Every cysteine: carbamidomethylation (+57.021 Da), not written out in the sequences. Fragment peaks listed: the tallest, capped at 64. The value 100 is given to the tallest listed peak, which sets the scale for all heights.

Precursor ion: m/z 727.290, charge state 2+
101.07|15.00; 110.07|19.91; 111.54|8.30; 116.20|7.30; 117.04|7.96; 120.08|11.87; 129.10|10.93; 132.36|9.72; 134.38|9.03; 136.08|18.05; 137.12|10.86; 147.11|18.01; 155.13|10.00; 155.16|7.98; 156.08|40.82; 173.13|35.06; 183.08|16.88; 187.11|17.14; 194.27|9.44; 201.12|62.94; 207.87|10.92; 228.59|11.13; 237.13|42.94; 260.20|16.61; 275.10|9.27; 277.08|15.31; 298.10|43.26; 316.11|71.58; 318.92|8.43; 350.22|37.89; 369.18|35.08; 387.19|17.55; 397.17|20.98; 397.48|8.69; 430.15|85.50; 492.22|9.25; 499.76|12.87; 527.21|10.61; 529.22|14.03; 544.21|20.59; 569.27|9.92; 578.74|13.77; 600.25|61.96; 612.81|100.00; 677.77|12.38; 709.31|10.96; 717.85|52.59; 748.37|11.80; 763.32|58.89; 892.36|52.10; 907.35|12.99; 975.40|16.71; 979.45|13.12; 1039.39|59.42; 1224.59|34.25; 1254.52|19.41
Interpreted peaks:
ion	m/z
y1	156.08
y3	430.15
y4	529.22
y5	600.25
y6	763.32
y7	892.36
y8	1039.39
b3	316.11
y8-CH4SO	975.40
b2-H2O	183.08
b3-H2O	298.10
b4-H2O	397.17
b5-H2O	544.21
b8-H2O	907.35
int(M[Oxidation]E)	277.08
imm. H	110.07
imm. Y	136.08
Likeliest peptide: EADVM[Oxidation]EYAVNCH (confidence 90%); or EADVM[Oxidation]EYAVCNH (confidence 5%)
The peaks leave doubt about the order of one residue pair.
Elemental formula: C59H88N16O23S2 | Calculated monoisotopic mass: 1452.5650 Da | Intensity explained: 45% | Bond coverage: 8 of 11 | From protein: Phosphatidylserine synthase 1 (PTDSS1, P48651) | Residues the ladder does not order: E1-D3, N10-C11

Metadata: The analysed material came from Homo sapiens. Tandem mass spectra were obtained by HCD.